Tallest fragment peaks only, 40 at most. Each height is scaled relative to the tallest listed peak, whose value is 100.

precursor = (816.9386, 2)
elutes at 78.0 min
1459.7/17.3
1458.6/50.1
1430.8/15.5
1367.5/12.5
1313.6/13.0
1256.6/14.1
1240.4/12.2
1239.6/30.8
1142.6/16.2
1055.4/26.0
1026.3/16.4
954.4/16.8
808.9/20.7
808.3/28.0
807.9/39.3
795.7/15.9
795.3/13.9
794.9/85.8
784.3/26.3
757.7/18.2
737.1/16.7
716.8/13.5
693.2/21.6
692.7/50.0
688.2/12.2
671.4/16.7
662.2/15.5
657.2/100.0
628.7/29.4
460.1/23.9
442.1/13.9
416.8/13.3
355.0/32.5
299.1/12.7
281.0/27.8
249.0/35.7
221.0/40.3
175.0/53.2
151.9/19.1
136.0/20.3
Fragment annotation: y1 +R at 175.0; y3 +RE at 460.1; y5 +VE at 688.2; y11 at 1256.6; y11 2+ at 628.7; y12 +G at 1313.6; y12 2+ at 657.2; y13 2+ +A at 692.7; b2 +TF at 249.0; b7 at 662.2; b14 at 1458.6; y3-H2O at 442.1; y5-NH3 at 671.4; y6-NH3 at 784.3; y8-NH3 at 954.4; y9-NH3 at 1055.4; y10-NH3 at 1142.6; y13-NH3 at 1367.5; a2 at 221.0; parent-H2O 2+ at 807.9; b14 isotope at 1459.7
Interpretation: TFAGPSTGIIVERER
Confidence: very high, 99%
Modified residues: none | Chemical formula: C71H117N21O23 | Monoisotopic mass: 1631.8631 Da | Explained intensity: 59% | Backbone bonds with an ion: 7 of 14 | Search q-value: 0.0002 | Precursor neutral mass: 1631.863 Da | Order taken from the database: T1-F2, P5-T7, G8-I10, V11-E12, R13-E14

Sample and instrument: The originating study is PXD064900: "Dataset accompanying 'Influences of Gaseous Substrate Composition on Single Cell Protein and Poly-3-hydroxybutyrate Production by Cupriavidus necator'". organism=Cupriavidus necator H16. Sample details: strain: H16 (ATCC 17699); material: cell pellet; medium: defined minimal medium DSM 55 modified. enzyme=trypsin. Instrument | Orbitrap Fusion Lumos. Low-resolution MS/MS; allow 0.5 m/z on fragment masses.